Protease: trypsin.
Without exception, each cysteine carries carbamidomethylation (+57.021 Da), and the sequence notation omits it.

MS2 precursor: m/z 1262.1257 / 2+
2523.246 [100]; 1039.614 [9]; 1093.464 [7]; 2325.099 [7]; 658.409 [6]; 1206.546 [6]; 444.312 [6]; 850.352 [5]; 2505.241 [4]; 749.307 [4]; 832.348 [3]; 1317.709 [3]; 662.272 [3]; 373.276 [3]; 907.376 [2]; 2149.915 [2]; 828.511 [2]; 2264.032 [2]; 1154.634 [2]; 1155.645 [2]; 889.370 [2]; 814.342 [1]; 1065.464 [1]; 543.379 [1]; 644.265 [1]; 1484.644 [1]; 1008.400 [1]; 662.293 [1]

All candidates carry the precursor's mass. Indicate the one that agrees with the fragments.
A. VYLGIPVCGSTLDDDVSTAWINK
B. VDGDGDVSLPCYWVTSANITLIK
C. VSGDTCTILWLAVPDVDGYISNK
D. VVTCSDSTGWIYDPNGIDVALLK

Choice D, VVTCSDSTGWIYDPNGIDVALLK.

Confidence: 0.99
What each peak is: y3 = 373.276, y4 = 444.312, y5 = 543.379, y6 = 658.409, y8 = 828.511, y10 = 1039.614, y11 = 1154.634, y12 = 1317.709, y21 = 2325.099, b6 = 662.272, b7 = 749.307, b8 = 850.352, b9 = 907.376, b10 = 1093.464, b11 = 1206.546, b13 = 1484.644, b21 = 2264.032, b6-H2O = 644.265, b8-H2O = 832.348, b9-H2O = 889.370, a10 = 1065.464, y11 iso1 = 1155.645